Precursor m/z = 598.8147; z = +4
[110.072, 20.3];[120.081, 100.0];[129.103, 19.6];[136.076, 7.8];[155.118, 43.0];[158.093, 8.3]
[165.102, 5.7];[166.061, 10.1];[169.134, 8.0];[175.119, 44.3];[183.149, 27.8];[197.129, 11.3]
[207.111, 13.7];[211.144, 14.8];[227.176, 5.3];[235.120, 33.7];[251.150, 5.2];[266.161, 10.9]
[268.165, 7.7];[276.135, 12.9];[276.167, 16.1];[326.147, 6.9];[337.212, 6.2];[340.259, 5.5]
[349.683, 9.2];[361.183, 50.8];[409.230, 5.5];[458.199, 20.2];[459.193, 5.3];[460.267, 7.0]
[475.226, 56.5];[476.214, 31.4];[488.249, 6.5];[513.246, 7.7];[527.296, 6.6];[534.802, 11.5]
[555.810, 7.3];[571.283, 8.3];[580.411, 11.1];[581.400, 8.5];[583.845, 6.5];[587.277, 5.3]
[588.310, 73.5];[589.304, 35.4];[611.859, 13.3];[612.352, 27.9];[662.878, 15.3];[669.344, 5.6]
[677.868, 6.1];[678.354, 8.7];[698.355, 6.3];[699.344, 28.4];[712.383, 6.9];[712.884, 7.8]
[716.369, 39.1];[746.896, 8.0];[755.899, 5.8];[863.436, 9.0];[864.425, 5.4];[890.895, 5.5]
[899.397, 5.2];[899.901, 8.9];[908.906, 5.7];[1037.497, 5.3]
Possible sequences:
1. (+43.01)-LPPHKPVALGNGMSSFQLNGER [90%]
Modified residues: carbamylation on the N-terminus
Molecular formula: C104H166N32O31S
Precursor error: +7.5 ppm
Intensity explained: 57%
From protein: Mitogen-activated protein kinase kinase kinase kinase 3 (MAP4K3, Q8IVH8)
Taxon: Homo sapiens
Observed mass: 2391.230 Da
Assigned peaks: imm. H at 110.072 | imm. F at 120.081 | a1 at 129.103 | y1-NH3 at 158.093 | PV-CO internal at 169.134 | y1 at 175.119 | PV internal at 197.129 | PH internal at 235.120 | HK internal at 266.161 | PVA internal at 268.165 | FQ internal at 276.135 | y6-H2O++ at 349.683 | y3 at 361.183 | y4-NH3 at 458.199 | PPHK internal at 460.267 | y4 at 475.226 | y5-NH3 at 571.283 | y5 at 588.310 | y6-H2O at 698.355 | y6-NH3 at 699.344 | b14-H2O++ at 712.884 | y6 at 716.369 | y7 at 863.436 | y9 at 1037.497

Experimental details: The sample was prepared from Homo sapiens. Digest: trypsin. The peptide ions were fragmented by HCD.